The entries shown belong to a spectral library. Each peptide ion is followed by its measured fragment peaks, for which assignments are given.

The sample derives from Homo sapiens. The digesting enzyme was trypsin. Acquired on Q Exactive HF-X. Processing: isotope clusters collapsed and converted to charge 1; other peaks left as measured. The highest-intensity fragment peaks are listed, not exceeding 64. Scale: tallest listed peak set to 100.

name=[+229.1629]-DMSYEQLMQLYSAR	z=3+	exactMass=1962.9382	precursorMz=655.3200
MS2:
101.071,38.5 (Q immonium)
102.055,49.2 (E immonium)
104.053,29.0 (M immonium)
110.071,31.6
120.081,23.9
136.076,100.0 (Y immonium)
158.093,14.3 (y1-NH3)
175.119,65.6 (y1)
181.097,10.2
187.144,11.8
197.128,11.5
213.086,8.4
213.096,27.5
214.155,11.8 (internal QL-CO)
229.130,11.4 (y2-NH3)
230.077,12.0
230.170,70.8 (tag ion)
240.098,19.1 (internal EQ-H2O)
242.150,13.0 (internal QL)
258.109,15.4 (internal EQ)
260.106,29.7 (internal MQ)
293.113,10.1 (internal YE)
316.162,14.3 (y3-NH3)
329.238,20.7
333.188,25.1 (y3)
345.197,19.6 (b1)
373.190,17.7 (internal QLM)
376.276,24.2
391.194,23.6
456.736,41.0
457.297,68.3
476.237,31.1 (b2)
479.225,9.4 (y4-NH3)
496.251,57.6 (y4)
535.275,11.7 (a3)
542.387,14.1
545.259,22.7 (b3-H2O)
563.269,92.4 (b3)
570.381,63.5
609.336,47.8 (y5)
627.333,12.5
691.854,14.5
698.338,35.4 (a4)
708.323,8.8 (b4-H2O)
719.383,14.1 (y6-H2O)
720.366,20.1 (y6-NH3)
726.333,94.2 (b4)
737.394,70.1 (y6)
747.369,17.0
755.884,22.6
768.482,8.4
812.427,10.9
824.397,9.6
827.380,13.7 (a5)
855.376,93.6 (b5)
868.435,73.7 (y7)
872.401,13.4
897.526,10.2
955.440,16.1 (a6)
981.518,27.0 (y8)
983.433,91.1 (b6)
1096.517,9.8 (b7)
1806.938,22.0
1964.067,44.8
END
Match probability: 99%

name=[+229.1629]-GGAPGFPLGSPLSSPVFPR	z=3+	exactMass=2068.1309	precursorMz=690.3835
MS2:
102.055,3.7
104.053,2.9
110.071,11.9
120.081,51.0 (F immonium)
136.062,4.9
136.076,9.9
155.082,5.6 (internal PG)
157.097,3.0 (internal SP-CO)
159.092,4.8
169.133,3.3 (internal PV-CO)
175.119,9.1 (y1)
183.149,44.2 (internal PL-CO)
185.092,4.3 (internal SP)
197.129,5.5 (internal PV)
201.123,3.0 (internal LS)
210.025,11.1
211.144,23.9 (internal PL)
212.103,3.4
230.170,33.6 (tag ion)
248.181,3.8
255.146,11.3 (y2-NH3)
268.166,17.9 (internal PLG)
272.172,11.6 (y2)
280.166,4.3 (internal SPL-H2O)
284.162,3.8 (internal SPV)
298.176,4.8 (internal SPL)
312.178,6.6
327.203,4.3
337.187,6.9
344.213,4.9 (b2)
355.198,6.5 (internal PLGS)
376.276,20.2
387.255,14.3 (a3)
402.213,6.2 (y3-NH3)
415.250,45.4 (b3)
419.240,4.4 (y3)
433.296,5.6
472.296,3.0
487.272,2.7
513.334,4.1
541.329,4.5 (a5)
569.325,73.2 (b5)
584.373,3.6
615.362,19.9 (y5)
634.340,5.9
688.398,65.5 (a6)
702.393,11.9 (y6)
716.393,100.0 (b6)
721.430,2.9
789.425,32.9 (y7)
791.389,4.2
902.510,12.2 (y8)
926.530,3.2 (b8)
934.510,4.7
983.549,5.3 (b9)
999.562,54.0 (y9)
1070.583,3.5 (b10)
1086.596,7.4 (y10)
1125.608,4.3 (y11-H2O)
1143.616,29.7 (y11)
1238.685,3.8 (y12-H2O)
1256.696,5.6 (y12)
1353.755,4.7 (y13)
1388.743,6.7
END
Match probability: 99%